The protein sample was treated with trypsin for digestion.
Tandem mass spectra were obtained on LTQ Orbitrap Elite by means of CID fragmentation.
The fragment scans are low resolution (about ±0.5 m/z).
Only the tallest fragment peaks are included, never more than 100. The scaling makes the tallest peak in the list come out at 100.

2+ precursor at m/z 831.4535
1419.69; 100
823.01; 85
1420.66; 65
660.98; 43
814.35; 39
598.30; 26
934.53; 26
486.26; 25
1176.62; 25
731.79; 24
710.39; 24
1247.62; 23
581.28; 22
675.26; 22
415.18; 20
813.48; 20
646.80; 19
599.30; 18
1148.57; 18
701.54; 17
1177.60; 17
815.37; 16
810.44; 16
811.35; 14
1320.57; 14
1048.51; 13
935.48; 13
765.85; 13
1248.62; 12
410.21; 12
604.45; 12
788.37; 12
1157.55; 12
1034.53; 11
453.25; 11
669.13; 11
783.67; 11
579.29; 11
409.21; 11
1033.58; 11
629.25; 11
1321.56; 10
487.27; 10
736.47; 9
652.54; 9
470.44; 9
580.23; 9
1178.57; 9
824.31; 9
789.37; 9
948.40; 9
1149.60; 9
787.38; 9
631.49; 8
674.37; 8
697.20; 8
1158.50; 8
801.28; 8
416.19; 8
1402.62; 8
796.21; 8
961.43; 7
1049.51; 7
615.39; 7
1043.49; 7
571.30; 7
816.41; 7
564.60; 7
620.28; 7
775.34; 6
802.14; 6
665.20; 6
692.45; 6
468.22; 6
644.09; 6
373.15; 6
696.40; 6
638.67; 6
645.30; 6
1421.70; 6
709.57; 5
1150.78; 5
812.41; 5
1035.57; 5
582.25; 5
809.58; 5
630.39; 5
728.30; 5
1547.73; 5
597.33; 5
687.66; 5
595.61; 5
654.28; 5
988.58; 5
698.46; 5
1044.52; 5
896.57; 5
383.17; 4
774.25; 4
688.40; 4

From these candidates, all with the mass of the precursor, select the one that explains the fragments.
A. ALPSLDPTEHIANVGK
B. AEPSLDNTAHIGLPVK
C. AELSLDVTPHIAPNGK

AELSLDVTPHIAPNGK, listed as C. Matched b and y ions per candidate: 2 for A, 6 for B and 16 for C.

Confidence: 99%
Fragment ions:
y4 415.18
y5 486.26
y6 599.30
y7 736.47
y9 934.53
y10 1033.58
y11 1148.57
y12^2 631.49
b6 629.25
b7 728.30
b11 1176.62
b12 1247.62
y5-18 468.22
y6-18 581.28
b4-18 383.17
b7-18 710.39
a4 373.15
y4 isotope 416.19
y5 isotope 487.27
b6 isotope 630.39
y9 isotope 935.48
y11 isotope 1149.60
b11 isotope 1177.60
b12 isotope 1248.62